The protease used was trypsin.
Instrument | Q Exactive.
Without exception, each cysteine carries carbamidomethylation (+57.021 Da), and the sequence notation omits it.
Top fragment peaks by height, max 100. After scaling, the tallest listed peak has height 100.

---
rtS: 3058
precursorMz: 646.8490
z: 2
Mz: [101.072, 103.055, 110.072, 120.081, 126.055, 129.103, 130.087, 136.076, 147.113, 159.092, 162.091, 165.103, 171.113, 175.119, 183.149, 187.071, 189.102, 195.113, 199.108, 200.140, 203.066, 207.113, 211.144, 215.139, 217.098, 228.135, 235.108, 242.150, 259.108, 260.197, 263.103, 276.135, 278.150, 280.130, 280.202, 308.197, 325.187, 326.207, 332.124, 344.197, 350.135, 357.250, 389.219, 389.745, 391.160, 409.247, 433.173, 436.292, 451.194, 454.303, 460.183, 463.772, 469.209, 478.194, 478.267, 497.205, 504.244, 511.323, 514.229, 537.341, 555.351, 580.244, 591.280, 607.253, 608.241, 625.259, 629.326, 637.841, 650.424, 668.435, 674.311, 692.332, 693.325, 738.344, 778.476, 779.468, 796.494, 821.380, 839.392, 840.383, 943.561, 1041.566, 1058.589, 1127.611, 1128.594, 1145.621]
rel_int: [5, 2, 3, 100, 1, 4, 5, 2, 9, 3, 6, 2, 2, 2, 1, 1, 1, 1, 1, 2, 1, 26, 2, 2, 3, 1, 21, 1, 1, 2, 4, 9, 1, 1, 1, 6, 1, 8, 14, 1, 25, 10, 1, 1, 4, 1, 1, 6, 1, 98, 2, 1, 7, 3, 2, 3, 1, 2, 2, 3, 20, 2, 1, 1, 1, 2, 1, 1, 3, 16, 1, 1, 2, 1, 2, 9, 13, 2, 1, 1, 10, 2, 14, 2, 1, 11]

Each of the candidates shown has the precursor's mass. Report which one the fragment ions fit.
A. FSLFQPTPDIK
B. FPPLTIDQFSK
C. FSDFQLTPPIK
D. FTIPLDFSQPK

C, that is, FSDFQLTPPIK.

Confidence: firm, 99%
Interpreted peaks: 147.113: y1; 260.197: y2; 357.250: y3; 454.303: y4; 555.351: y5; 668.435: y6; 796.494: y7; 943.561: y8; 1058.589: y9; 1145.621: y10; 235.108: b2; 350.135: b3; 497.205: b4; 625.259: b5; 738.344: b6; 839.392: b7; 129.103: y1-H2O; 130.087: y1-NH3; 436.292: y4-H2O; 537.341: y5-H2O; 650.424: y6-H2O; 326.207: y6-NH3++; 778.476: y7-H2O; 779.468: y7-NH3; 389.745: y7-H2O++; 463.772: y8-NH3++; 1041.566: y9-NH3; 1127.611: y10-H2O; 217.098: b2-H2O; 332.124: b3-H2O; 607.253: b5-H2O; 608.241: b5-NH3; 821.380: b7-H2O; 207.113: a2; 469.209: a4; 637.841: prec-H2O++; 171.113: internal TP-CO; 183.149: internal PI-CO; 195.113: internal PP; 199.108: internal TP; 203.066: internal SD; 211.144: internal PI; 215.139: internal LT; 242.150: internal QL; 263.103: internal DF; 276.135: internal FQ; 308.197: internal PPI; 389.219: internal FQL; 391.160: internal DFQ; 409.247: internal LTPP; 478.194: internal SDFQ; 504.244: internal DFQL; 101.072: Q immonium; 120.081: F immonium; 840.383: b7 isotope